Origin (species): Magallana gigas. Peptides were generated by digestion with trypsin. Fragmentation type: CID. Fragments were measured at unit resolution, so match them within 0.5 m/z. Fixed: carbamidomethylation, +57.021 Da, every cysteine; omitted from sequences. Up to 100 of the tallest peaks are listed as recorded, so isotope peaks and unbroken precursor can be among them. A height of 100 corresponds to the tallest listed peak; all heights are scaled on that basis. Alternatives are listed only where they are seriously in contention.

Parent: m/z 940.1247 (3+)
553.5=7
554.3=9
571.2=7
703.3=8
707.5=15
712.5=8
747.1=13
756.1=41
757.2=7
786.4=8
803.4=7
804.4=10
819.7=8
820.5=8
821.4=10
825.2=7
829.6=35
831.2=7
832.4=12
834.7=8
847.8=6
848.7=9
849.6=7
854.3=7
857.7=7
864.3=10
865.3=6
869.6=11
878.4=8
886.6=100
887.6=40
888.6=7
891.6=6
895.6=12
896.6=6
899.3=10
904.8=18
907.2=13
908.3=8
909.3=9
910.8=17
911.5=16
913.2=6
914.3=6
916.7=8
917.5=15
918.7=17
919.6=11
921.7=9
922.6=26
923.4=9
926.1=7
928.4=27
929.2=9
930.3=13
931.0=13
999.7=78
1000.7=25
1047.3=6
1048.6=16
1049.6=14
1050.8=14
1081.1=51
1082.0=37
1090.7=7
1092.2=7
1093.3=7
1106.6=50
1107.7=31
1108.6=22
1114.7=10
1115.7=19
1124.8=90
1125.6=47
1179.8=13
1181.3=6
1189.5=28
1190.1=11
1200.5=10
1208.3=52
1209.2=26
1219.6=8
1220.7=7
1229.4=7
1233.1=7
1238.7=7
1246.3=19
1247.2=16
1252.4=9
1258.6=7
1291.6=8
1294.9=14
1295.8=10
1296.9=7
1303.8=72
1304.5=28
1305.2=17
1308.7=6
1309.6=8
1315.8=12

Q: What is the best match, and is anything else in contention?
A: VLDNESYLLNM[Oxidation]PHGLPSFETIEAGR
Probability: 99%

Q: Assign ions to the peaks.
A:
571.2 → b5
703.3 → b12²⁺
707.5 → y13²⁺
756.1 → y14²⁺
803.4 → b7-H2O
821.4 → b7
829.6 → y15²⁺
886.6 → y16²⁺
922.6 → y8
923.4 → y8 isotope
999.7 → y18²⁺
1081.1 → y19²⁺
1106.6 → y10
1107.7 → y10 isotope
1124.8 → y20²⁺
1189.5 → y21²⁺
1219.6 → y11
1220.7 → y11 isotope
1246.3 → y22²⁺
1291.6 → b11-NH3
1303.8 → y23²⁺
1308.7 → b11

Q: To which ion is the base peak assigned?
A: That's y16²⁺ at m/z 886.6, in other words the last 16 residues (NMPHGLPSFETIEAGR), charge 2+.

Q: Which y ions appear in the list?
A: y8, y10, y11, y13, y14, y15, y16, y18, y19, y20, y21, y22 and y23.